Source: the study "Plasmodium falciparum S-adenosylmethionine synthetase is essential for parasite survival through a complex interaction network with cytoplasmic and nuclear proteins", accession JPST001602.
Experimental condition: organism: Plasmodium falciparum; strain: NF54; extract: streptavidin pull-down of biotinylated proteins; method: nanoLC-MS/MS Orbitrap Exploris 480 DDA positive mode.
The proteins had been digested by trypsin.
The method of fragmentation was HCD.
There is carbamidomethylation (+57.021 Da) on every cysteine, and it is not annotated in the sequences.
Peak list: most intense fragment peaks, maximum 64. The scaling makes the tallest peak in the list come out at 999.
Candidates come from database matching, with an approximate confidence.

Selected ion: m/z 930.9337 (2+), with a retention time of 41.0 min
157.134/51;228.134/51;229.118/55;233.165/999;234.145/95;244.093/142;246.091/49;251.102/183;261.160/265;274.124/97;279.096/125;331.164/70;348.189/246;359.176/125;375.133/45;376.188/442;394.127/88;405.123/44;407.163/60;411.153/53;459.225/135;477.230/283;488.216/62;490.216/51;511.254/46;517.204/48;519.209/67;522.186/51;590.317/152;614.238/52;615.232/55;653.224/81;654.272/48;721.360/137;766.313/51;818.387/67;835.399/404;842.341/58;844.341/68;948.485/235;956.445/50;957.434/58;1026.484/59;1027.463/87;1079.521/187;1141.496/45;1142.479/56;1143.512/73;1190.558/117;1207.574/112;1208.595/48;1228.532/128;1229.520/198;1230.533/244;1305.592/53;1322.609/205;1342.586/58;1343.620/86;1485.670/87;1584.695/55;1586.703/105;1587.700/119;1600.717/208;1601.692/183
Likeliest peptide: FIDYDQMINMIENSK
Confidence: 99%
PTMs: none | Formula: C81H125N19O27S2 | Monoisotopic mass: 1859.8434 Da | Cleavages seen: 12 of 14 | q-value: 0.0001 | Neutral mass: 1859.853 Da | Residues the ladder does not order: F1-I2, S14-K15
Fragment ions: y_2+ (234.145), y_3+ (348.189), y_4+ (477.230), y_5+ (590.317), y_6+ (721.360), y_7+ (835.399), y_8+ (948.485), y_9+ (1079.521), y_10+ (1207.574), y_11+ (1322.609), y_12+ (1485.670), y_13+ (1600.717), b_2+ (261.160), b_3+ (376.188), b_5+ (654.272), y_3-NH3+ (331.164), y_4-H2O+ (459.225), y_10-NH3+ (1190.558), y_11-NH3+ (1305.592), a_2+ (233.165), int. IN (228.134), int. ID (229.118), int. DQ (244.093), int. NM (246.091), int. DY-CO (251.102), int. DY (279.096), int. MIN (359.176), int. DQM (375.133), int. DYD (394.127), int. DQMI (488.216), int. MINM (490.216), int. DYDQ (522.186)